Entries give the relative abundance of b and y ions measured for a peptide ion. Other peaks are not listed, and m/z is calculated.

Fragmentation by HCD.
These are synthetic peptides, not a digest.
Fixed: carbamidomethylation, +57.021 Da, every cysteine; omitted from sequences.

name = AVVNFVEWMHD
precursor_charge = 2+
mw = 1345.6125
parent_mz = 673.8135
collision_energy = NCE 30
171.113; 1.000 <b2+>
270.181; 0.250 <b3+>
271.104; 0.680 <y2+>
384.224; 0.090 <b4+>
402.144; 0.300 <y3+>
482.205; 0.030 <y7++>
531.293; 0.150 <b5+>
588.224; 0.400 <y4+>
607.295; 0.700 <b10++>
717.266; 0.560 <y5+>
816.334; 0.610 <y6+>
963.403; 0.400 <y7+>
1077.446; 0.520 <y8+>
1176.514; 0.340 <y9+>

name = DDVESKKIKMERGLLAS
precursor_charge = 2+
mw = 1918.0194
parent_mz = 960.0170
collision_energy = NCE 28
330.130; 0.178 <b3+>
459.172; 0.111 <b4+>
546.204; 0.089 <b5+>
616.378; 0.111 <y6+>
674.299; 0.067 <b6+>
687.419; 0.178 <y12++>
730.382; 0.111 <b12++>
730.935; 0.467 <y13++>
745.420; 0.133 <y7+>
795.456; 0.156 <y14++>
802.394; 0.244 <b7+>
815.435; 0.289 <b14++>
844.990; 1.000 <y15++>
871.977; 0.622 <b15++>
876.461; 0.289 <y8+>
902.503; 0.511 <y16++>
907.496; 0.933 <b16++>
915.478; 0.355 <b8+>
1004.556; 0.444 <y9+>
1117.640; 0.400 <y10+>
1245.735; 0.311 <y11+>
1373.830; 0.067 <y12+>

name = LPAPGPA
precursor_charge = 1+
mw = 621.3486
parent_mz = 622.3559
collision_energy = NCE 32
187.108; 0.380 <y2+>
211.144; 0.090 <b2+>
244.129; 0.180 <y3+>
282.181; 0.050 <b3+>
341.182; 1.000 <y4+>
379.234; 0.030 <b4+>
412.219; 0.100 <y5+>
436.255; 0.050 <b5+>
509.272; 0.080 <y6+>

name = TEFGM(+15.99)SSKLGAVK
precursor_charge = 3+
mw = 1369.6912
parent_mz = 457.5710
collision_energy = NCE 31
147.113; 0.490 <y1+>
231.098; 0.580 <b2+>
244.166; 0.010 <y5++>
246.181; 0.130 <y2+>
317.218; 0.030 <y3+>
374.240; 0.140 <y4+>
395.245; 0.070 <y8++>
468.763; 0.180 <y9++>
487.324; 0.180 <y5+>
497.273; 0.630 <y10++>
570.808; 1.000 <y11++>
615.419; 0.060 <y6+>
635.329; 0.110 <y12++>
702.451; 0.090 <y7+>
789.483; 0.200 <y8+>
936.518; 0.020 <y9+>
993.540; 0.040 <y10+>

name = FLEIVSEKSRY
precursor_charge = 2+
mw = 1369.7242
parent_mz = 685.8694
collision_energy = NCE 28
182.081; 0.050 <y1+>
261.160; 0.500 <b2+>
338.182; 0.030 <y2+>
385.196; 0.010 <y6++>
390.202; 0.720 <b3+>
425.214; 0.090 <y3+>
434.730; 0.080 <y7++>
491.272; 0.220 <y8++>
503.286; 0.250 <b4+>
553.309; 0.160 <y4+>
555.793; 0.550 <y9++>
595.332; 0.140 <b10++>
602.355; 0.060 <b5+>
612.335; 0.270 <y10++>
682.352; 0.160 <y5+>
689.387; 0.020 <b6+>
769.384; 1.000 <y6+>
868.452; 0.990 <y7+>
981.536; 0.490 <y8+>
1110.579; 0.650 <y9+>
1223.663; 0.030 <y10+>

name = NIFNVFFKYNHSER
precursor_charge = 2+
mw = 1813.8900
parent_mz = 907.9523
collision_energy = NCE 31
175.119; 0.182 <y1+>
228.134; 0.697 <b2+>
304.162; 0.061 <y2+>
375.203; 0.333 <b3+>
391.194; 0.151 <y3+>
467.230; 0.030 <y7++>
489.246; 0.364 <b4+>
528.253; 0.151 <y4+>
588.314; 0.273 <b5+>
614.299; 0.091 <y9++>
642.295; 0.303 <y5+>
663.833; 0.091 <y10++>
720.855; 0.273 <y11++>
735.382; 0.061 <b6+>
794.389; 0.606 <y12++>
805.359; 0.485 <y6+>
933.454; 0.424 <y7+>
1080.522; 0.576 <y8+>
1227.591; 1.000 <y9+>
1326.659; 0.303 <y10+>
1424.711; 0.091 <b11+>
1440.702; 0.333 <y11+>
1587.770; 0.182 <y12+>

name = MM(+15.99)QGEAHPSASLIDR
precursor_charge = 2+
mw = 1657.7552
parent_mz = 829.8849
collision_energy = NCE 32
175.119; 0.210 <y1+>
279.083; 0.080 <b2+>
290.146; 0.040 <y2+>
403.230; 0.030 <y3+>
407.142; 0.030 <b3+>
464.163; 0.020 <b4+>
498.267; 0.040 <y9++>
593.206; 0.040 <b5+>
603.346; 0.040 <y5+>
626.818; 0.060 <y12++>
664.243; 0.030 <b6+>
674.383; 0.040 <y6+>
690.847; 0.050 <y13++>
761.415; 0.090 <y7+>
764.365; 0.060 <y14++>
801.302; 0.100 <b7+>
858.468; 1.000 <y8+>
995.527; 0.230 <y9+>
1066.564; 0.150 <y10+>
1195.607; 0.020 <y11+>
1252.628; 0.120 <y12+>
1380.687; 0.050 <y13+>
1484.651; 0.020 <b14+>

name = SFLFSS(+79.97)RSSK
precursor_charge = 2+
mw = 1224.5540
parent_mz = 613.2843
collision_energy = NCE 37
147.113; 0.160 <y1+>
234.145; 0.050 <y2+>
235.108; 1.000 <b2+>
348.192; 0.210 <b3+>
496.234; 0.030 <y8++>
644.276; 0.030 <y5+>
731.308; 0.120 <y6+>
878.377; 0.140 <y7+>
991.461; 0.070 <y8+>

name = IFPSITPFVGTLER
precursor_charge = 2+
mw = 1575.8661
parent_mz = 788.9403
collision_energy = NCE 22
261.160; 0.040 <b2+>
558.329; 0.020 <b5+>
658.864; 1.000 <y12++>
659.376; 0.290 <b6+>
732.398; 0.060 <y13++>
918.504; 0.110 <y8+>
1019.552; 0.080 <y9+>
1132.636; 0.010 <y10+>
1219.668; 0.010 <y11+>
1316.721; 0.070 <y12+>